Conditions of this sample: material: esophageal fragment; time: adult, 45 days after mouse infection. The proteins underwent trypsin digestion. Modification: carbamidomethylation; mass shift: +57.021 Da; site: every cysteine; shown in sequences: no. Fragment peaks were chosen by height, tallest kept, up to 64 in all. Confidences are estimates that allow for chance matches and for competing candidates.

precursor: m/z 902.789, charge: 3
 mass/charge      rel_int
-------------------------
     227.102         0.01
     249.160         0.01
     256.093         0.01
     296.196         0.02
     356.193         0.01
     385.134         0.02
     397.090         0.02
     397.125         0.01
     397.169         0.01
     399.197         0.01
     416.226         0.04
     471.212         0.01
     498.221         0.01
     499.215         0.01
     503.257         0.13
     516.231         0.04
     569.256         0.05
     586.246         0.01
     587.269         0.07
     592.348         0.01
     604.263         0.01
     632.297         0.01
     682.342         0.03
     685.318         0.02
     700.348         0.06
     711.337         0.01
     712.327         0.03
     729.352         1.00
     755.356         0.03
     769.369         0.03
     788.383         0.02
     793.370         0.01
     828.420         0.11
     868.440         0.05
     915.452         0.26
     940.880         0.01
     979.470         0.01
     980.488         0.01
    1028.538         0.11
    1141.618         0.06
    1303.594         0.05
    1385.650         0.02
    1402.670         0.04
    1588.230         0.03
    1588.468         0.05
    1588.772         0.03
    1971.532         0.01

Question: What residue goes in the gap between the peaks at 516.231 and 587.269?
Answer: That is a gap of 71.038, so it matches alanine (A) (residue mass 71.037).

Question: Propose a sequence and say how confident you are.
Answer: DGTELALSVNTSDVYLLSVPESPSGR
Confidence: 99%

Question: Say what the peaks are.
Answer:
  227.102 internal-PE
  256.093 b(3)-H2O
  385.134 b(4)-H2O
  399.197 y(4)-NH3
  416.226 y(4)
  498.221 b(5)-H2O
  503.257 y(5)
  516.231 b(5)
  569.256 b(6)-H2O
  587.269 b(6)
  632.297 y(6)
  682.342 b(7)-H2O
  700.348 b(7)
  711.337 y(7)-H2O
  712.327 y(7)-NH3
  729.352 y(7)
  769.369 b(8)-H2O
  828.420 y(8)
  868.440 b(9)-H2O
  915.452 y(9)
  1028.538 y(10)
  1141.618 y(11)
  1303.594 b(13)
  1385.650 b(14)-NH3
  1402.670 b(14)
  1588.772 y(15)-NH3

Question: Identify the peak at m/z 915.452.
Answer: The peak at m/z 915.452 is y(9): the last 9 residues (SVPESPSGR), charge 1+.

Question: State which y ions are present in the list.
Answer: y4, y5, y6, y7, y8, y9, y10 and y11.